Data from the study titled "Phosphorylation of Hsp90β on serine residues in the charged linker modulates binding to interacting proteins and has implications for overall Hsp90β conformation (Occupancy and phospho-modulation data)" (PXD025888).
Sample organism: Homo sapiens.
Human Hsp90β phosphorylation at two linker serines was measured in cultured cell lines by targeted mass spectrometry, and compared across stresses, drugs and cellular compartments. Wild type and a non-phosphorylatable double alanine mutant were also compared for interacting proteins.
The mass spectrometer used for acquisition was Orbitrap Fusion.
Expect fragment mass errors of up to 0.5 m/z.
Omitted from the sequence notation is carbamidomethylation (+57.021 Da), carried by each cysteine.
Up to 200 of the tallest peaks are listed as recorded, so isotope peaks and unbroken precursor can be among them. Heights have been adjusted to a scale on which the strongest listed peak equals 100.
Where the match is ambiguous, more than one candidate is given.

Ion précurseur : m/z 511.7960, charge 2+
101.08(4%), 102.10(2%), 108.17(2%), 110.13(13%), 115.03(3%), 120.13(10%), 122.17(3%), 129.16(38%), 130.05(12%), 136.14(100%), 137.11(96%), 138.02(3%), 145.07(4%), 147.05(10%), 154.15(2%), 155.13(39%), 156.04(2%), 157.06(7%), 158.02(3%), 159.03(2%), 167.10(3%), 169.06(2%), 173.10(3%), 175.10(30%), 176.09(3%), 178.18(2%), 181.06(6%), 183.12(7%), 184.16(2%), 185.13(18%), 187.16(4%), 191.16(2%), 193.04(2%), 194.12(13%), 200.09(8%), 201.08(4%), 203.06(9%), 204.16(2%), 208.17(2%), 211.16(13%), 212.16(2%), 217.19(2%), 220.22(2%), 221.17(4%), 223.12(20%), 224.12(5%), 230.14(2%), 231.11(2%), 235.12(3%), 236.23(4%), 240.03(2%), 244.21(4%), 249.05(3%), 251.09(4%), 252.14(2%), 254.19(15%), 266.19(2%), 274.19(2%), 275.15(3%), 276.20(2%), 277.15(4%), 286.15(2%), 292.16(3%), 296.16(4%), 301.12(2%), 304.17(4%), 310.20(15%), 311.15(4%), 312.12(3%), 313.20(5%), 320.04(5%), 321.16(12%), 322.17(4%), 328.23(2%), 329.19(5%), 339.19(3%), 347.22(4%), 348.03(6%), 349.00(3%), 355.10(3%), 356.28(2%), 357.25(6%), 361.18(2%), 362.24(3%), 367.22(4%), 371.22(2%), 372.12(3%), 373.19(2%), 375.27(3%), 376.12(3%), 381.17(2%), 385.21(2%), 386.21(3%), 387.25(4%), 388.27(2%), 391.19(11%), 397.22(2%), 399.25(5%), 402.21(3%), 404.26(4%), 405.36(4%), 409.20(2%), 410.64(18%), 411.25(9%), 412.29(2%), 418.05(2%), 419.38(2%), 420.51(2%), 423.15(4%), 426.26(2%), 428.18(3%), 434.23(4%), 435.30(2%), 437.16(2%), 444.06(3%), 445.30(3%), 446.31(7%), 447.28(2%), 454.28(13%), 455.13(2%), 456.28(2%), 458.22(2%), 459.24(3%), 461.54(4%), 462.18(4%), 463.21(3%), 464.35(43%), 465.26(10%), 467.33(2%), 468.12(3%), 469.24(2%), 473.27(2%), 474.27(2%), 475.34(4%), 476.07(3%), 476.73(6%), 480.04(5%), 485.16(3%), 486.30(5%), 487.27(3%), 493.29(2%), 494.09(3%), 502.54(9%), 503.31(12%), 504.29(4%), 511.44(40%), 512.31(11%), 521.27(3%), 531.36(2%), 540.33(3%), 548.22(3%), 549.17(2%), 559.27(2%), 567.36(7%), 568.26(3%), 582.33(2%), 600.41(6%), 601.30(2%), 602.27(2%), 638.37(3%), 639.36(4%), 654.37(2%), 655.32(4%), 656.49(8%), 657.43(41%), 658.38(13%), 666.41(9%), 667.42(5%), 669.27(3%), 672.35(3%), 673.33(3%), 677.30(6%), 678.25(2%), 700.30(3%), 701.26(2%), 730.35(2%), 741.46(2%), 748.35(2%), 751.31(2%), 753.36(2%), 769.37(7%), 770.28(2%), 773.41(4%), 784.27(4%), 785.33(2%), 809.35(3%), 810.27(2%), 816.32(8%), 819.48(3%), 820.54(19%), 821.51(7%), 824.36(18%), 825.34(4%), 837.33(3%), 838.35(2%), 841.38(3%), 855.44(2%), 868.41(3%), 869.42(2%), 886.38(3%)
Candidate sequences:
1. DSYGK[+8.0142]PLVK[+8.0142], probability 99%
Modified residues: a heavy SILAC label on K5 and a heavy SILAC label on K9; Elemental formula: C34[13C]12H75N7[15N]4O14; Precursor mass error: -0.4 ppm; Share of listed intensity explained: 30%; Bond coverage: 7 of 8; Protein match: Cap-specific mRNA (nucleoside-2'-O-)-methyltransferase 1 (CMTR1, Q8N1G2); Protein's organism: Homo sapiens; Measured neutral mass: 1021.577 Da
Fragment assignments: 136.14 is Imm-Y; 155.13 is y1; 175.10 is a2; 185.13 is b2-H2O; 203.06 is b2; 254.19 is y2; 411.25 is y7(2+); 423.15 is b4; 454.28 is y8(2+); 464.35 is y4; 465.26 is y4 iso1; 559.27 is b5; 600.41 is y5; 601.30 is y5 iso1; 657.43 is y6; 658.38 is y6 iso1; 769.37 is b7; 770.28 is b7 iso1; 820.54 is y7; 821.51 is y7 iso1